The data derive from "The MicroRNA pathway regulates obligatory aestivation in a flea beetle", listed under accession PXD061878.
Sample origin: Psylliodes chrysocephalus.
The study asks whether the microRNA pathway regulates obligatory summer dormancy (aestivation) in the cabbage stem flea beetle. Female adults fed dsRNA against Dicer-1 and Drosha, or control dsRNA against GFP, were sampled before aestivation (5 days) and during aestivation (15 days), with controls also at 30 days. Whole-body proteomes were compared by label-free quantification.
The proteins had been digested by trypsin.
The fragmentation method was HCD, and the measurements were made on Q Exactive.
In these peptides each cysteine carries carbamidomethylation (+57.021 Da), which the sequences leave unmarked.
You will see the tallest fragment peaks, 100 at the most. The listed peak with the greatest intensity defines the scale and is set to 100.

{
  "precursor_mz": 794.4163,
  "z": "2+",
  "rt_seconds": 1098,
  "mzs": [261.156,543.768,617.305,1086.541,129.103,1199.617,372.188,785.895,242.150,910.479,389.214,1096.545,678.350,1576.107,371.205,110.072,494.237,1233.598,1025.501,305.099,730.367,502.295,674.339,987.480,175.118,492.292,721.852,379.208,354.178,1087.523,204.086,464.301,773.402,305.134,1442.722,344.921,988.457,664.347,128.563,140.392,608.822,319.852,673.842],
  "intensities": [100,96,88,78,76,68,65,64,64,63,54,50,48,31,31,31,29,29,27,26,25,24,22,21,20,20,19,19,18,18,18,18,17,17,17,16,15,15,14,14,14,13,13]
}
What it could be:
1. LGAIHADHGDVIQNK (confidence 99%)
Monoisotopic mass: 1586.8165 Da
Explained intensity: 79%
Cleavages seen: 10 of 14
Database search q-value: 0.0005
From protein: Spectrin alpha chain (PSYICH_LOCUS6512, A0A9P0G8J2)
Precursor neutral mass: 1586.818 Da
Stretches of unproven order: L1-A3, G9-D10, N14-K15
Ions assigned: y2 261.16, b11++ 543.77, y11++ 617.31, b11 1086.54, y1-H2O 129.10, b12 1199.62, y3-NH3 372.19, parent-NH3++ 785.90, b3 242.15, y8 910.48, y3 389.21, y10 1096.55, b7 678.35, y3-H2O 371.21, imm. H 110.07, b10++ 494.24, y11 1233.60, y9 1025.50, y4 502.30, b10 987.48, b5 492.29, int. GAIH 379.21, a5 464.30, y7 773.40, b13++ 664.35, y12++ 673.84